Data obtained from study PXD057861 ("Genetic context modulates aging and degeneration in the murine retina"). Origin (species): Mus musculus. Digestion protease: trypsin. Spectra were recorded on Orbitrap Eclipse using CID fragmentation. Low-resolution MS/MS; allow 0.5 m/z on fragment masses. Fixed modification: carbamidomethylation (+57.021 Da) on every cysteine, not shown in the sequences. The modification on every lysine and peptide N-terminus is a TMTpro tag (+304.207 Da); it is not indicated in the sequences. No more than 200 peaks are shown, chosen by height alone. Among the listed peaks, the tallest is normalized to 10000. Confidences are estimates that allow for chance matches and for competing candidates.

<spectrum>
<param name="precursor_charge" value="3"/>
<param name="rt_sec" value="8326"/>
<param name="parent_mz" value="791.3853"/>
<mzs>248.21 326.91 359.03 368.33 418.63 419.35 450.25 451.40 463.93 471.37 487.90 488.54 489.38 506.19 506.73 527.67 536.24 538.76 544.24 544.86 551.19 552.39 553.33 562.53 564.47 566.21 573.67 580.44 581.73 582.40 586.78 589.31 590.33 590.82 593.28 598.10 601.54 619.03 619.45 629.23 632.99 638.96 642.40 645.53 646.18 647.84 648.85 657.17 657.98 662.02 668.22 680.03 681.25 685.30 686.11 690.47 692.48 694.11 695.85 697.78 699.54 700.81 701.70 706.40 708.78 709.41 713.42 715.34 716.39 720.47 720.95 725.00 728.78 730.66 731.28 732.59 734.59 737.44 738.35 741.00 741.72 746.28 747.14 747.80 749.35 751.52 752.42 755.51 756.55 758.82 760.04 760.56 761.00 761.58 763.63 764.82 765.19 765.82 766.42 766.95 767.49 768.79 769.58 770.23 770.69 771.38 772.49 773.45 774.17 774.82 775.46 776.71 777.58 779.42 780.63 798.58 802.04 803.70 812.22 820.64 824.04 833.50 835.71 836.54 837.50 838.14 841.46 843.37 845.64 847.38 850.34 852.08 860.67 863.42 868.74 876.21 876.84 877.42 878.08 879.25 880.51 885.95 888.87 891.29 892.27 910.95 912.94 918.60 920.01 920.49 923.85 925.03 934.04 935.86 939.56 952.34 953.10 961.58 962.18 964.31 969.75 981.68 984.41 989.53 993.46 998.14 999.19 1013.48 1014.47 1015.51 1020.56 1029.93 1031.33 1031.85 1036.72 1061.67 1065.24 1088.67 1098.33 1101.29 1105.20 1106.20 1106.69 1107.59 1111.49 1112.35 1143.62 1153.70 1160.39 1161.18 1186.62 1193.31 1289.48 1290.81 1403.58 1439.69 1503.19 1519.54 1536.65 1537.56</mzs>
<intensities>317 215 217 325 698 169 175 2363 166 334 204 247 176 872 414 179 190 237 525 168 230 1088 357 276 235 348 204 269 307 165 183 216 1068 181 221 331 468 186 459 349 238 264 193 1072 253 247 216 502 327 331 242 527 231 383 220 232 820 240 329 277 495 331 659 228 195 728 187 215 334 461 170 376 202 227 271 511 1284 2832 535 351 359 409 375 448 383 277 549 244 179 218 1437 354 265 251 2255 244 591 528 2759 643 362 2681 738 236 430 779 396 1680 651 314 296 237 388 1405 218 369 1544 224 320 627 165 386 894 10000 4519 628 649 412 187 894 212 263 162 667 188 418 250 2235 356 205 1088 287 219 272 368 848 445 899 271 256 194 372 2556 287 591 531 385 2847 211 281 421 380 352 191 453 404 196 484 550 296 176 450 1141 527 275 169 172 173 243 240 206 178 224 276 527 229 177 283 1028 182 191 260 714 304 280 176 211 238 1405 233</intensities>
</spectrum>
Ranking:
1. ITAFVPNDGCLNFIEEND - confident
Modifications: only the fixed ones | Monoisotopic mass: 2371.1327 Da | Precursor error: +0.6 ppm | Matched intensity: 27% | Cleavages seen: 8 of 17 | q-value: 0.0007 | Protein match: Small ribosomal subunit protein uS12 (Rps23, P62267) | Position in protein: 81-98 | Species: Mus musculus | Precursor neutral mass: 2371.134 Da
Ions assigned: 506.19 is y4 | 590.33 is b3 | 737.44 is b4 | 738.35 is b4 isotope | 766.42 is y6 | 836.54 is b5 | 837.50 is b5 isotope | 877.42 is b13^2+ | 880.51 is y7 | 934.04 is b14^2+ | 993.46 is y8 | 1536.65 is y13 | 1537.56 is y13 isotope